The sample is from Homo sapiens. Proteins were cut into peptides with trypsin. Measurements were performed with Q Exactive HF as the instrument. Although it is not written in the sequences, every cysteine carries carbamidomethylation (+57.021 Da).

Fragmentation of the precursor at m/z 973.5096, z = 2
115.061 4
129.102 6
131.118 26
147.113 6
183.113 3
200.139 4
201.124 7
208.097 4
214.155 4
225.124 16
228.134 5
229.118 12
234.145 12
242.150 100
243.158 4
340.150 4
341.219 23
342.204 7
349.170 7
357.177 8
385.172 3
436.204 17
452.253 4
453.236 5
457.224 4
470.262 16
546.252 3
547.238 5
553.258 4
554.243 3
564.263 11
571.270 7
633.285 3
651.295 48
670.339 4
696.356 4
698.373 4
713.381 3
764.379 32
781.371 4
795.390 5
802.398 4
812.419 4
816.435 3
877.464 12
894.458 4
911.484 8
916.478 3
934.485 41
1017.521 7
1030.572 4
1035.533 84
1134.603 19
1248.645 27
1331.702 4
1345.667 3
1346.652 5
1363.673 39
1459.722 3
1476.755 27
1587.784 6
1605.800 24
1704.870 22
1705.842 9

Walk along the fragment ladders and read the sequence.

The precursor sits at m/z 973.5096 with charge 2+, so the neutral mass is 1945.005 Da.

y series, C-terminal end first, starting from the mass of water plus a proton (19.018):
y1 147.113: +128.095 = K
y2 234.145: +87.032 = S
y3 349.170: +115.025 = D
y4 436.204: +87.034 = S
y5 564.263: +128.059 = Q
y6 651.295: +87.032 = S
y7 764.379: +113.084 = L/I
y8 877.464: +113.085 = L/I
y9 934.485: +57.021 = G
y10 1035.533: +101.048 = T
y11 1134.603: +99.070 = V
y12 1248.645: +114.042 = N
y13 1363.673: +115.028 = D
y14 1476.755: +113.082 = L/I
y15 1605.800: +129.045 = E
y16 1704.870: +99.070 = V
From: last y ion; to: whole peptide (MH+); difference: 241.14 = a gap, perhaps L/I + Q

b ladder as read from the N-terminus, with a proton (1.007) as the base:
b2 242.150: +241.143 = a gap, perhaps L/I + Q
b3 341.219: +99.069 = V
b4 470.262: +129.043 = E
b6 698.373: +228.111 = a gap, perhaps D + L/I, or E + V, or M + P
b7 812.419: +114.046 = N
b8 911.484: +99.065 = V

So far the sequence reads (241.143 Da)VELDNVTGLLSQSDSK, with masses in place of the unread parts. Mass does not tell L from I, so L stands for either.

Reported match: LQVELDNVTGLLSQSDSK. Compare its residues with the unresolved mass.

- LQ: calculated 241.143, observed 241.143
Whole peptide: calculated 1945.000 Da, measured 1945.005.

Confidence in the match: 0.99
Assigned peaks: y1 (147.11); y2 (234.15); y3 (349.17); y4 (436.20); y5 (564.26); y6 (651.30); y7 (764.38); y8 (877.46); y9 (934.49); y10 (1035.53); y11 (1134.60); y12 (1248.65); y13 (1363.67); y14 (1476.76); y15 (1605.80); y16 (1704.87); b2 (242.15); b3 (341.22); b4 (470.26); b6 (698.37); b7 (812.42); b8 (911.48); y1-18 (129.10); y5-18 (546.25); y5-17 (547.24); y6-18 (633.29); y9-18 (916.48); y10-18 (1017.52); y13-18 (1345.67); y13-17 (1346.65); y14-17 (1459.72); y15-18 (1587.78); b2-17 (225.12); b4-18 (452.25); b4-17 (453.24); b7-17 (795.39); b8-17 (894.46); a2 (214.16); int VT-18 (183.11); int QV-28 (200.14); int VT (201.12); int QV (228.13); int VE (229.12); int VEL (342.20); int QVE (357.18)